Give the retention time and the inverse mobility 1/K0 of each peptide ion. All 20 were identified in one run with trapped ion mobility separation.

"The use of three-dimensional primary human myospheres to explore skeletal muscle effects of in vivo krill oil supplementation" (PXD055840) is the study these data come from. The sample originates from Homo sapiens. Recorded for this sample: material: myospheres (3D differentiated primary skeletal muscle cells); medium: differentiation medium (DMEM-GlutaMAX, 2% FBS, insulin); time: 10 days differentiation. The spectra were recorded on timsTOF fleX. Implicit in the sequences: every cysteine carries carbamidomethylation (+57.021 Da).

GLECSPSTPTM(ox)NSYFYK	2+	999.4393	24.0	1.124
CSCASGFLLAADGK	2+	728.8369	27.3	0.989
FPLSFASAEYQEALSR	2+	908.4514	35.7	1.089
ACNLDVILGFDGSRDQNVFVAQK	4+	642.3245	35.1	0.866
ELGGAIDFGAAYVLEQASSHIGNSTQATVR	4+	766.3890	41.0	0.996
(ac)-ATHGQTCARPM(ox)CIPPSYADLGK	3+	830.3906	21.5	0.958
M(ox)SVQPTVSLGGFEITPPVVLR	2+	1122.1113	40.6	1.222
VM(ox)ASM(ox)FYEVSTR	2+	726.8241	23.0	0.978
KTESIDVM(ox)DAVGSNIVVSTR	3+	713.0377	26.0	0.960
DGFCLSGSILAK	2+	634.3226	32.8	0.919
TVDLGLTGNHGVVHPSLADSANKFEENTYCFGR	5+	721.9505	30.0	0.995
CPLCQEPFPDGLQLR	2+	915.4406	33.1	1.092
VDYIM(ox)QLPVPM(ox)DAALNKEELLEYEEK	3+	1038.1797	34.2	1.065
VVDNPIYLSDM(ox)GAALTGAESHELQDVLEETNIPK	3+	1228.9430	40.3	1.171
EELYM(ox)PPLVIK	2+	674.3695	30.9	0.966
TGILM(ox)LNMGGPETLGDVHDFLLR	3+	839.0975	40.9	0.996
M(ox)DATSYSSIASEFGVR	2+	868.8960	33.1	1.064
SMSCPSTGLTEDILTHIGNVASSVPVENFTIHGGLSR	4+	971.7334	41.8	1.116
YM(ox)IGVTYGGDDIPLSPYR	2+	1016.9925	33.4	1.157
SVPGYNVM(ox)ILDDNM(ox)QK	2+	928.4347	26.9	1.090